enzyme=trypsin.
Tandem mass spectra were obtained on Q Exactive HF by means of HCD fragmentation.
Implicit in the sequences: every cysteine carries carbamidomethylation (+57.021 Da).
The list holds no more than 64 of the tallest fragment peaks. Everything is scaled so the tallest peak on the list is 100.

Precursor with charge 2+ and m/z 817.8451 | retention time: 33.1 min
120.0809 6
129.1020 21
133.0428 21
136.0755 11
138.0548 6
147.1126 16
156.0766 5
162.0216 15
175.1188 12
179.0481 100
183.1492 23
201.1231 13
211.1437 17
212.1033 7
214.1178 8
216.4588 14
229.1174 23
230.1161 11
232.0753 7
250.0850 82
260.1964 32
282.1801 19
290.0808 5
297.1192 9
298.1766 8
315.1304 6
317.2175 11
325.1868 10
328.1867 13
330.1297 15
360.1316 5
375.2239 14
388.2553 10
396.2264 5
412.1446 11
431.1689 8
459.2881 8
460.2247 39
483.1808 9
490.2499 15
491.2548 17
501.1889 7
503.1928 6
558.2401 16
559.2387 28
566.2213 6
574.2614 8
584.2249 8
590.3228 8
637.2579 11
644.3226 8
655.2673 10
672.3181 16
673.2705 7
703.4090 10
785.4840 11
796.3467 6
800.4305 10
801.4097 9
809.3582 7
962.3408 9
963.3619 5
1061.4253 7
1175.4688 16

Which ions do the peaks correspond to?
y_1 +C: 179.05
y_2 +A: 250.09
y_4 +PL: 460.22
y_5 +N: 574.26
b_3 +EGQ: 315.13
b_5 +DA: 501.19
b_7 +TA: 673.27
b_9 +CE: 962.34
b_10 +V: 1061.43
b_11 +N: 1175.47
y_2-H2O: 232.08
b_3-H2O: 297.12
b_4-H2O: 412.14
b_5-H2O: 483.18
b_6-H2O: 584.22
b_7-H2O: 655.27
PLA internal: 282.18
NPL internal: 325.19
NPLA internal: 396.23
CEVN internal: 503.19
imm(C(cam)): 133.04

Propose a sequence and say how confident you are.
EGQDATACEVNPLAC, confident, 99%

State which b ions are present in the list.
b3, b5, b7, b9, b10 and b11.

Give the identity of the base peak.
Ion: y_1. m/z: 179.0481. Corresponds to the last residue (C), charge 1+.